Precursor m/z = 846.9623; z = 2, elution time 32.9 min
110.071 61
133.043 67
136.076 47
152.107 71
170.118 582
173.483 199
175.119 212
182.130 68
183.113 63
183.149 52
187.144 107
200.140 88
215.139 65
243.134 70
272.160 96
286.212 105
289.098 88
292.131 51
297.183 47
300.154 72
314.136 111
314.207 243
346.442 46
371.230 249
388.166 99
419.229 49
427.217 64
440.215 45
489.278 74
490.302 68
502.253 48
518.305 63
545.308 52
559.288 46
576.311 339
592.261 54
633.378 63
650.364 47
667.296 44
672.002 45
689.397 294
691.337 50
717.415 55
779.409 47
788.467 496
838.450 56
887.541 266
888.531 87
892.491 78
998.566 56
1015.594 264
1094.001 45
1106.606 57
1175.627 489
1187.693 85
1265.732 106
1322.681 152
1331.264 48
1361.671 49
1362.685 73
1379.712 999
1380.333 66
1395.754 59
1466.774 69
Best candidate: VK[hydroxyisobutyryl]GFC[Carbamidomethyl]QVVISSNLR
Reliability: probable, 90%
Formula: C74H125N21O22S
Mass error: +4.2 ppm
Intensity explained: 62%
Source protein: Solute carrier family 12 member 5 (Slc12a5, Q91V14)
Residues: 761-774
Organism: Mus musculus
Measured neutral mass: 1691.910 Da
Peak identities: 133.04 = imm C(cam), 175.12 = y1, 272.16 = int. K[hydroxyisobutyryl]G, 286.21 = a2, 289.10 = int. C[Carbamidomethyl]Q, 297.18 = b2-17, 314.21 = b2, 371.23 = b3, 388.17 = int. C[Carbamidomethyl]QV, 419.23 = int. K[hydroxyisobutyryl]GF, 489.28 = y4, 490.30 = a4, 518.31 = b4, 559.29 = y5-17, 576.31 = y5, 689.40 = y6, 788.47 = y7, 838.45 = p-17(2+), 887.54 = y8, 998.57 = y9-17, 1015.59 = y9, 1175.63 = y10, 1322.68 = y11, 1362.69 = y12-17, 1379.71 = y12

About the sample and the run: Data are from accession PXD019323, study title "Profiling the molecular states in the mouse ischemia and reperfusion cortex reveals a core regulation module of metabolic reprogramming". Species of origin: Mus musculus. Protein cleavage by trypsin. Instrument: Q Exactive Plus, HCD.